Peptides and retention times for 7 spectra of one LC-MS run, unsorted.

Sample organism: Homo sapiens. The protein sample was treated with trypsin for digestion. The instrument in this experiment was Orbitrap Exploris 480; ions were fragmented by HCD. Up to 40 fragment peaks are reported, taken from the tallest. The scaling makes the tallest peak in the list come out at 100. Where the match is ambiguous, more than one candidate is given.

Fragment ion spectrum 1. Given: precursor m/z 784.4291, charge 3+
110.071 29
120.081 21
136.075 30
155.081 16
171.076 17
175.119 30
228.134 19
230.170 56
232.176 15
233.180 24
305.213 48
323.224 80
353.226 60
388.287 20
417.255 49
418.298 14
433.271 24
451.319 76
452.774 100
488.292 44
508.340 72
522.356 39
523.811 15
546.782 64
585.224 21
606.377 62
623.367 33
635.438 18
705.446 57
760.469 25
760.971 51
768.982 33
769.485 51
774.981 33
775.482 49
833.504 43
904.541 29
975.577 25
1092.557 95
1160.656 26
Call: (+304.21)-TSIVQAAAGGVPGGGSNN(+0.98)GK(+304.21)
Est. probability: 99%
Fragment annotation: cleaved tag (305.213); y1 (451.319); y2 (508.340); y9^2+ (546.782); b3 (606.377); y3 (623.367); b4 (705.446); b5 (833.504); b6 (904.541); b7 (975.577); y9 (1092.557); b10 (1160.656)
Retention time: 71.5 min

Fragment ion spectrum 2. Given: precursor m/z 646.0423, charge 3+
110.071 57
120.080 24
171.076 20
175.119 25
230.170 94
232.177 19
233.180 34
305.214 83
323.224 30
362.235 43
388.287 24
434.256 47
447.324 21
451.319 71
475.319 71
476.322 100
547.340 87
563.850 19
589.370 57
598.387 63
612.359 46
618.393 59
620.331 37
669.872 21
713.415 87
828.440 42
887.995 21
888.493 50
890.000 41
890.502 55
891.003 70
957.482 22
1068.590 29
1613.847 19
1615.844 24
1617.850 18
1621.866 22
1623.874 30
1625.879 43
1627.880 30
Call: (+304.21)-EIK(+304.21)EN(+0.98)DFK(+304.21)
Est. probability: 99%
Fragment annotation: immonium F (120.080); cleaved tag (305.214); b1 (434.256); y1 (451.319); b2 (547.340); y2 (598.387); b5^2+ (612.359); b6^2+ (669.872); y3 (713.415); y4 (828.440); y5 (957.482)
Retention time: 56.0 min

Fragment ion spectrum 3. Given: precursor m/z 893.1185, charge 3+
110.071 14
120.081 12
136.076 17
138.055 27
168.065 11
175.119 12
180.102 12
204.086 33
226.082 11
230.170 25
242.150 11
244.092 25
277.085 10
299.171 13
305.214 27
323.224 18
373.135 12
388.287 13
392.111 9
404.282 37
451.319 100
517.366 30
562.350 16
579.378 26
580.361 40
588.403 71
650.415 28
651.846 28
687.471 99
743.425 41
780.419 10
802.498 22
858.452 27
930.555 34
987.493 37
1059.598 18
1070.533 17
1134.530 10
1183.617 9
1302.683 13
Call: (+304.21)-VLAVN(+0.98)QENEQLM(+15.99)EDYEK(+304.21)
Est. probability: 98%
Fragment annotation: immonium Y (136.076); int(QL) (242.150); int(N(+0.98)Q) (244.092); int(M(+15.99)E) (277.085); cleaved tag (305.214); int(N(+0.98)QE) (373.135); int(M(+15.99)ED) (392.111); b1 (404.282); y1 (451.319); b2 (517.366); y2-H2O (562.350); y2 (580.361); b3 (588.403); b4 (687.471); y3 (743.425); b5 (802.498); y4 (858.452); b6 (930.555); y5 (987.493); b7 (1059.598); y6-CH4SO (1070.533); y6 (1134.530); y7-CH4SO (1183.617); b9 (1302.683)
Retention time: 82.0 min

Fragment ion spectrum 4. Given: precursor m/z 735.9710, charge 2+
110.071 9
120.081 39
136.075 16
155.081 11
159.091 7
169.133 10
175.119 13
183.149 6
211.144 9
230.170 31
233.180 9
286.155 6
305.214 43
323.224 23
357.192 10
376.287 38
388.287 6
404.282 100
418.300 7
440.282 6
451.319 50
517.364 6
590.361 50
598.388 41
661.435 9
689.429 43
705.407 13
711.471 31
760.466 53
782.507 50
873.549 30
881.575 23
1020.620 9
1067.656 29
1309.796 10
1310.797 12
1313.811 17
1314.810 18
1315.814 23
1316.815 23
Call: (+304.21)-VWVALFK(+304.21)
Est. probability: 99%
Fragment annotation: immonium F (120.081); immonium W (159.091); int(WV) (286.155); cleaved tag (305.214); int(WVA) (357.192); a1 (376.287); b1 (404.282); y1 (451.319); b2 (590.361); y2 (598.388); a3 (661.435); b3 (689.429); y3 (711.471); b4 (760.466); y4 (782.507); b5 (873.549); y5 (881.575); b6 (1020.620); y6 (1067.656)
Retention time: 101.7 min

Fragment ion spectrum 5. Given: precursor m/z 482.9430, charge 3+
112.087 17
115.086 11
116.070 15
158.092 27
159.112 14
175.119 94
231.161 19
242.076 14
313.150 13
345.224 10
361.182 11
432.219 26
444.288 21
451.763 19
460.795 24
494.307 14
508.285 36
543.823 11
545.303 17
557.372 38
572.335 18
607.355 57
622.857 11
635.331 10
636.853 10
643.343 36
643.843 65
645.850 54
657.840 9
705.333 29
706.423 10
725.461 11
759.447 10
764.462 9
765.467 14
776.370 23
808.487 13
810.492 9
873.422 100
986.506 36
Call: (+304.21)-RIPAC(+57.02)IAGER
Est. probability: 99%
Fragment annotation: immonium R-NH3 (112.087); y1-NH3 (158.092); y1 (175.119); b1^2+ (231.161); y3 (361.182); y4 (432.219); b5^2+ (451.763); b7^2+ (543.823); y5 (545.303); b2-NH3 (557.372); b8^2+ (572.335); b9^2+ (636.853); y6 (705.333); b4-NH3 (725.461); y7 (776.370); y8 (873.422); y9 (986.506)
Retention time: 41.0 min

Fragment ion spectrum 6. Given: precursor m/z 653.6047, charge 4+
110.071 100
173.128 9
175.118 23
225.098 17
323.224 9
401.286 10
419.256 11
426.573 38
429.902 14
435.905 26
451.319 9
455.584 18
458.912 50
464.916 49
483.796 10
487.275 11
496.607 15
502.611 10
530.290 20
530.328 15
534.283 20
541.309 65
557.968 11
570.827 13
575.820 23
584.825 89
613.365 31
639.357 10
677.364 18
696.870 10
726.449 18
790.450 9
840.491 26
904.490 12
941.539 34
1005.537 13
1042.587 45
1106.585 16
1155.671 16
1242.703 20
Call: (+304.21)-NN(+0.98)K(+304.21)DSHSLTTNIM(+15.99)EILR
Est. probability: 95%
Fragment annotation: immonium H (110.071); y1 (175.118); int(SH) (225.098); y3 (401.286); b1 (419.256); b6^3+ (435.905); b7^3+ (464.916); b3^2+ (483.796); b8^3+ (502.611); y4 (530.328); b2 (534.283); b4^2+ (541.309); b5-H2O^2+ (575.820); b5^2+ (584.825); y5-CH4SO (613.365); y5 (677.364); b7^2+ (696.870); y6-CH4SO (726.449); y6 (790.450); y7-CH4SO (840.491); y7 (904.490); y8-CH4SO (941.539); y8 (1005.537); y9-CH4SO (1042.587); y9 (1106.585); y10-CH4SO (1155.671); y11-CH4SO (1242.703)
Retention time: 75.6 min

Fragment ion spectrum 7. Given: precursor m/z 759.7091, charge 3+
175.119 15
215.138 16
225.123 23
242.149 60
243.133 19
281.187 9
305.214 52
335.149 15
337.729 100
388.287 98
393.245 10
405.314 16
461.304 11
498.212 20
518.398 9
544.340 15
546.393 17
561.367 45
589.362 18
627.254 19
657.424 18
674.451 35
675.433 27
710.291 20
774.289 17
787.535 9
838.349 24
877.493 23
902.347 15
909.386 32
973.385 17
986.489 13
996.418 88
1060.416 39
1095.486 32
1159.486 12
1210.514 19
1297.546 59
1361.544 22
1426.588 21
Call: IQK(+304.21)LESDVSAQM(+15.99)EYC(+57.02)R
Est. probability: 99%
Fragment annotation: y1 (175.119); b2-NH3 (225.123); b2 (242.149); cleaved tag (305.214); y2 (335.149); b3^2+ (337.729); y3 (498.212); y4 (627.254); b3-NH3 (657.424); b3 (674.451); int(K(+304.21)LE) (675.433); y5-CH4SO (710.291); y5 (774.289); b4 (787.535); y6-CH4SO (838.349); y6 (902.347); y7-CH4SO (909.386); y7 (973.385); y8-CH4SO (996.418); y8 (1060.416); y9-CH4SO (1095.486); y9 (1159.486); y10-CH4SO (1210.514); y11-CH4SO (1297.546); y11 (1361.544); y12-CH4SO (1426.588)
Retention time: 44.6 min